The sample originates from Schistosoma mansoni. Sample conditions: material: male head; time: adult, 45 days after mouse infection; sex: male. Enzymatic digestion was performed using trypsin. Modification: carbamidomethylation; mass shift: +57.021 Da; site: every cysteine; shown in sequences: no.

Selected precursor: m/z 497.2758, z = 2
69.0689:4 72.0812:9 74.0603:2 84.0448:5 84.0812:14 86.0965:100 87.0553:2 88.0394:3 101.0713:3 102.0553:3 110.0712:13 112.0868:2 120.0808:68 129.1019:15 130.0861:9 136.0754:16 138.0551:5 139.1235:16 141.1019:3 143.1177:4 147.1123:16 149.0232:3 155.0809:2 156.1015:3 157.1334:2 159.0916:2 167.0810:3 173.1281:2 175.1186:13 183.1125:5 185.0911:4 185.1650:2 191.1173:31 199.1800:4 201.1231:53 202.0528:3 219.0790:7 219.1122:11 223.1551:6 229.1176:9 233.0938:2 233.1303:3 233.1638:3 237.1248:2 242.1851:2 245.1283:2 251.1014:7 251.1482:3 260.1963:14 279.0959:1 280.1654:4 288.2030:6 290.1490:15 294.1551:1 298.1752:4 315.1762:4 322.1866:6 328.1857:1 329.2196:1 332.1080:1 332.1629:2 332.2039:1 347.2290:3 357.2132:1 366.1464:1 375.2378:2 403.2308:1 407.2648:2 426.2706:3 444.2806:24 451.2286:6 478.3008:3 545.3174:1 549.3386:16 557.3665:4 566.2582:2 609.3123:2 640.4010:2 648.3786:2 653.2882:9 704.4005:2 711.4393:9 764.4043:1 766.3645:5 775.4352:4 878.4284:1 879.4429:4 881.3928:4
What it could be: {"AFAM[Oxidation]IPSLK": 0.99}
Modifications: oxidation on M4
Error: +0.6 ppm
Matched intensity: 64%
Measured neutral mass: 992.537 Da
Identified fragments: 84.0812 (immonium K-NH3); 86.0965 (immonium L/I); 120.0808 (immonium F); 129.1019 (y1-H2O+); 130.0861 (y1-NH3+); 147.1123 (y1+); 167.0810 (internal PS-H2O); 173.1281 (internal SL-CO); 183.1125 (internal SL-H2O); 185.0911 (internal PS); 191.1173 (a2+); 201.1231 (internal SL); 219.0790 (internal AM[Oxidation]); 219.1122 (b2+); 242.1851 (y2-H2O+); 260.1963 (y2+); 280.1654 (internal IPS-H2O); 290.1490 (b3+); 298.1752 (internal IPS); 329.2196 (y3-H2O+); 332.1629 (internal AM[Oxidation]I); 347.2290 (y3+); 366.1464 (internal FAM[Oxidation]); 426.2706 (y4-H2O+); 444.2806 (y4+); 557.3665 (y5+); 640.4010 (y6-CH4SO+); 704.4005 (y6+); 711.4393 (y7-CH4SO+); 775.4352 (y7+)
Further peaks fit a co-eluting peptide: LDISDEFR/2 at m/z 497.75, with 175.1186 (y1+); 229.1176 (b2+); 322.1866 (y2+); 451.2286 (y3+); 566.2582 (y4+); 653.2882 (y5+); 881.3928 (y7+)